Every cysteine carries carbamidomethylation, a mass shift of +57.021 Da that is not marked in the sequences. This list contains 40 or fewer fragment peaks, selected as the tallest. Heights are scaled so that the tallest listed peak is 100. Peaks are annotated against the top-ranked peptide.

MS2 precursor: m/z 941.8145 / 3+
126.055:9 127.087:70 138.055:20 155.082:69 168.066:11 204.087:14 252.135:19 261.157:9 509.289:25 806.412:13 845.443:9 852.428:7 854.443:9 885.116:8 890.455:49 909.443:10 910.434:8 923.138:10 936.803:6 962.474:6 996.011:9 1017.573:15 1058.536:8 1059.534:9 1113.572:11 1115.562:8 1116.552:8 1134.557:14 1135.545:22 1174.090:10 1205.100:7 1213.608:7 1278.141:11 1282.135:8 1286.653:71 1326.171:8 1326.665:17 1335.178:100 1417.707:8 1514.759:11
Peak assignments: 261.157 y2 | 852.428 y8 | 909.443 y9 | 1135.545 y11 | 1417.707 y14 | 1514.759 y15 | 806.412 y16^2 | 996.011 y20^2 | 1174.090 y24^2 | 1286.653 y26^2 | 1335.178 y27^2 | 890.455 y27^3 | 155.082 b2 | 252.135 b3 | 1058.536 b11 | 1115.562 b12 | 1282.135 b27^2 | 1278.141 y26-17^2 | 1326.171 y27-18^2 | 1326.665 y27-17^2 | 127.087 a2 | 1059.534 b11+i
Peptide call: GPPPQGGNKPQGPPPPGKPQ[Deamidated]GPPPQGDNK
Match confidence: 0.85
Formula: C124H191N37O39; Precursor error: +4.1 ppm; Bond coverage: 13 of 28; Protein match: Basic salivary proline-rich protein 2 (PRB2, P02812); Neutral mass: 2822.422 Da; Order taken from the database: G1-P2, P4-Q5, G6-K9, P10-Q11, P16-K18, P19-Q20, P22-D27, N28-K29

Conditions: The biological source of the sample is Homo sapiens. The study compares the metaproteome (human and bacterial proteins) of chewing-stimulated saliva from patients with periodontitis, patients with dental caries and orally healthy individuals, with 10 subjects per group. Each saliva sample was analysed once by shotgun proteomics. Sample conditions: material: stimulated saliva; extract: LysC and trypsin digest; method: nano-LC C18 reversed phase, Q Exactive HF, top12 DDA HCD. Fragmentation = HCD.